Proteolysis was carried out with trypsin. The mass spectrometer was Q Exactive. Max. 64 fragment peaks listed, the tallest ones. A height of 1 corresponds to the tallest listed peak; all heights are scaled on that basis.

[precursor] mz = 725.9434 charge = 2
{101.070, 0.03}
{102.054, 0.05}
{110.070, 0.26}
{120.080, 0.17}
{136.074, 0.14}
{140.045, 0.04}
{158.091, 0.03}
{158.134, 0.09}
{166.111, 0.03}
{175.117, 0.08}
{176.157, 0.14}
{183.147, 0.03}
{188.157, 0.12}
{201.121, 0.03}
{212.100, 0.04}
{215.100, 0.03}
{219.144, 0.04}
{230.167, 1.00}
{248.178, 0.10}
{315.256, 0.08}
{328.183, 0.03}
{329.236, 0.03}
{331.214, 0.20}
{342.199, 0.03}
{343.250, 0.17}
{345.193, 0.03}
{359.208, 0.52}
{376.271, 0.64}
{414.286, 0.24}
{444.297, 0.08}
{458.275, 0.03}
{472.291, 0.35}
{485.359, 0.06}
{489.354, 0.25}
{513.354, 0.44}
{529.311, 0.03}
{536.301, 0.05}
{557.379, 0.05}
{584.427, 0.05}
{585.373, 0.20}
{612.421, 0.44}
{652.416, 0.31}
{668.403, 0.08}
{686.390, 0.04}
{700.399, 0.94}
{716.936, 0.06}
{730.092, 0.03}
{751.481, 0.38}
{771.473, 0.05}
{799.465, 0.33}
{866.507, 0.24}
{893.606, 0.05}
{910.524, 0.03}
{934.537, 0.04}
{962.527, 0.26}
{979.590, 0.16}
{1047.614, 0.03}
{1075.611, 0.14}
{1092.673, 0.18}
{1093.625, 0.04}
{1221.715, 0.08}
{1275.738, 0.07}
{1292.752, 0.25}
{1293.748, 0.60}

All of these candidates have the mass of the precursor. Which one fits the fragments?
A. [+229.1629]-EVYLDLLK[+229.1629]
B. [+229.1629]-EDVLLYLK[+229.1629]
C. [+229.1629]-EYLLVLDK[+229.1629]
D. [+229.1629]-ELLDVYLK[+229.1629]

The answer is D.

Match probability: 99%
Assigned peaks: y1 = 376.271; y2 = 489.354; y3 = 652.416; y4 = 751.481; y5 = 866.507; y6 = 979.590; y7 = 1092.673; b1 = 359.208; b2 = 472.291; b3 = 585.373; b4 = 700.399; b5 = 799.465; b6 = 962.527; b7 = 1075.611; a1 = 331.214; a2 = 444.297; a3 = 557.379; a5 = 771.473; a6 = 934.537; a7 = 1047.614; p-H2O 2+ = 716.936; int(DV) = 215.100; int(LDV) = 328.183; int(LLD) = 342.199; Imm-E = 102.054; Imm-Y = 136.074; intact tag = 230.167